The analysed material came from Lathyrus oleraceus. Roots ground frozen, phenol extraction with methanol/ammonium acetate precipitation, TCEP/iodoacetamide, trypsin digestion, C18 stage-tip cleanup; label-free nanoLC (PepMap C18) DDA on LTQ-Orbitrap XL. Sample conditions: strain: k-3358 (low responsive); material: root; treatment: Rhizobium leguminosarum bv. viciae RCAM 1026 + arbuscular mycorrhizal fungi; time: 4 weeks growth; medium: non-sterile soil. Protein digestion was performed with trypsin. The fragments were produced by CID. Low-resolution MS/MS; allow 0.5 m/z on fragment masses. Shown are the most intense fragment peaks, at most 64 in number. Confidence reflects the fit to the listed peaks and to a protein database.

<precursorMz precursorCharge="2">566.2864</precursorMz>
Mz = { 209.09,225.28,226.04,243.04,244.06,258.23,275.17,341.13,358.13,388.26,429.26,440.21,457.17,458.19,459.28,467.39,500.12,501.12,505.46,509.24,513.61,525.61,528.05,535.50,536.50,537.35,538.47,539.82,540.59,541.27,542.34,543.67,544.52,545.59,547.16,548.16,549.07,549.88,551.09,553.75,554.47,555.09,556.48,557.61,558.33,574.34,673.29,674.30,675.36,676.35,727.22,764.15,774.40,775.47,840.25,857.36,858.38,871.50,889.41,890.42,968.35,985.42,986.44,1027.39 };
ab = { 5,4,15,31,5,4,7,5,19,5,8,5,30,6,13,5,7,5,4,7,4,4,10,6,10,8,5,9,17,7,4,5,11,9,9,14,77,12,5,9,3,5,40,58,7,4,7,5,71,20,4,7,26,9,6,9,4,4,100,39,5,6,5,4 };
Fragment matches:
b2-NH3+	226.04
b2+	243.04
y2+	275.17
b3-NH3+	341.13
b3+	358.13
y3+	388.26
a4+	429.26
b4-NH3+	440.21
b4+	457.17
b4+ isotope	458.19
y4+	459.28
y9++	509.24
b5-NH3+	541.27
parent-H2O++	557.61
b5+	558.33
y5+	574.34
b6+	673.29
y6+	675.36
y6+ isotope	676.35
b7-NH3+	727.22
y7+	774.40
y7+ isotope	775.47
b8-NH3+	840.25
b8+	857.36
b8+ isotope	858.38
y8-H2O+	871.50
y8+	889.41
y8+ isotope	890.42
b9-NH3+	968.35
b9+	985.42
Potential peptides:
1. NQDVTDAIQK (confidence 0.99)
Modified residues: none; Chemical formula: C46H78N14O19; Precursor error: +1.3 ppm; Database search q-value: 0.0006; Order not fixed by the main ion series: none